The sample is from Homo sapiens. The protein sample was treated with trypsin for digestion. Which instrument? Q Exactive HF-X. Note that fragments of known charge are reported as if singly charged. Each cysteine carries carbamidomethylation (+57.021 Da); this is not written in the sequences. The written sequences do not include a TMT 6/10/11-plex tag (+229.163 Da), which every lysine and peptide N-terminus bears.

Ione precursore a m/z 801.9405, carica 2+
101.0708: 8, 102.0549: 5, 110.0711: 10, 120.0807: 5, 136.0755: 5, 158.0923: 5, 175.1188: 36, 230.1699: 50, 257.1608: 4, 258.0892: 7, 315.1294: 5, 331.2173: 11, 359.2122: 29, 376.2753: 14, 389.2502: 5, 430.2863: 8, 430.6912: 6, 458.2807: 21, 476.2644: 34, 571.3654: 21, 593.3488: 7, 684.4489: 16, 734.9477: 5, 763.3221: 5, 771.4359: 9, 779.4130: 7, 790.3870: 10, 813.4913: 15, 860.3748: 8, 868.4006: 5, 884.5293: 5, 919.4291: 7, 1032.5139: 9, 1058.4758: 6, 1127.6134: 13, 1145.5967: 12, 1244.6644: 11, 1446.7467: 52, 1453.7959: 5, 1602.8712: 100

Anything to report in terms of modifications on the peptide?
None to report.

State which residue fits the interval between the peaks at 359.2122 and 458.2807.
Difference 99.0685, in line with valine (V) (residue mass 99.0684).

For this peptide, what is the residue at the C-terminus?
Residue: arginine (R).

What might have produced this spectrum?
EVLLEAQDMAVR (almost certain)

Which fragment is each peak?
1602.8712 (prec+); 230.1699 (whole tag); 175.1188 (y1+); 476.2644 (y4+); 359.2122 (b1+); 458.2807 (b2+); 571.3654 (b3+); 684.4489 (b4+); 813.4913 (b5+); 1127.6134 (b8+); 1145.5967 (y10+); 1244.6644 (y11+); 331.2173 (a1+); 790.3870 (y7+); 1032.5139 (y9+); 101.0708 (imm(Q)); 430.2863 (a2+); 919.4291 (y8+); 884.5293 (b6+); 315.1294 (int AQD); 102.0549 (imm(E)); 158.0923 (y1-NH3+); 257.1608 (y2-NH3+)

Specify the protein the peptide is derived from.
Large ribosomal subunit protein uL22m (MRPL22, Q9NWU5), residues 113 to 124.

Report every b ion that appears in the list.
b1, b2, b3, b4, b5, b6 and b8.